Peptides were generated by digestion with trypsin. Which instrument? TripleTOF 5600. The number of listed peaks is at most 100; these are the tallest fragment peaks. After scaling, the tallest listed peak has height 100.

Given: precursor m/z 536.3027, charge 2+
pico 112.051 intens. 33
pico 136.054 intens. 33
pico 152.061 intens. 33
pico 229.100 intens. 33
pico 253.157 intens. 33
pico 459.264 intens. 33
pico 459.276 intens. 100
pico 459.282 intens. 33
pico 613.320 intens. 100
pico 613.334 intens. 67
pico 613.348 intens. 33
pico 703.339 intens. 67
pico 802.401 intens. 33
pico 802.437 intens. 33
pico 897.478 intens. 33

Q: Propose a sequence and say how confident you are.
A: LRVEDVQGR 0.99

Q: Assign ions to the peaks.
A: 459.264 y4, 613.334 b5, 703.339 y6, 802.401 y7, 897.478 b8

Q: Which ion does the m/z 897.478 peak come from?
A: m/z 897.478 represents b8, namely the first 8 residues (LRVEDVQG), charge 1+.

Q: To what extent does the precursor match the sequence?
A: +7.1 ppm, based on a calculated m/z of 536.2989.

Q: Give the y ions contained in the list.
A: y4, y6 and y7.

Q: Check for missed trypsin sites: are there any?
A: The number of missed sites is 1: after R2.